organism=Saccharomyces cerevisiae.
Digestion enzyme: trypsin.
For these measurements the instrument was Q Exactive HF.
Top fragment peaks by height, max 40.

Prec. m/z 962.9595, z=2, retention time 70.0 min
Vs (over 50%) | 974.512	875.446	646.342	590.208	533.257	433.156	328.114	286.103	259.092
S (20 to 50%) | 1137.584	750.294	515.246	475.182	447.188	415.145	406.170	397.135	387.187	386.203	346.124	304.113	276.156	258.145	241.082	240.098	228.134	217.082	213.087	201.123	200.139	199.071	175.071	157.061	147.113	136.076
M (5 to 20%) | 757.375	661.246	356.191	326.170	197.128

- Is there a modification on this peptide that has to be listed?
  No, none to report.

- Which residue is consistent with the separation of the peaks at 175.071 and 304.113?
  The peaks are 129.042 apart, matching glutamate (E) with residue mass 129.043.

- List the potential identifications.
  * SSEEINQYVTQIEQEK	high, 99%

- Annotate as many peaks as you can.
  875.45: y7
328.11: int. SEE-H2O
286.10: b3-H2O
433.16: b4
974.51: y8
259.09: int. EE
646.34: y5
533.26: y4
387.19: y3-NH3
241.08: int. EE-H2O
1137.58: y9
258.15: y2-H2O
157.06: b2-H2O
228.13: int. IN
175.07: b2
406.17: int. NQY
415.15: b4-H2O
386.20: y3-H2O
136.08: immonium Y
217.08: int. SE
515.25: y4-H2O
201.12: int. VT
147.11: y1
304.11: b3
346.12: int. SEE
276.16: y2
200.14: int. IN-CO
199.07: int. SE-H2O
757.38: y6-NH3
356.19: int. INQ

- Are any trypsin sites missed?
  No site was missed.

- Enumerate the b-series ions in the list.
  b2, b3 and b4.

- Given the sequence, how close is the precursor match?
  -0.9 ppm, based on a calculated m/z of 962.9604.

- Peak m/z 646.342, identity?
  m/z 646.342, ion y5, the last 5 residues (IEQEK), charge 1+.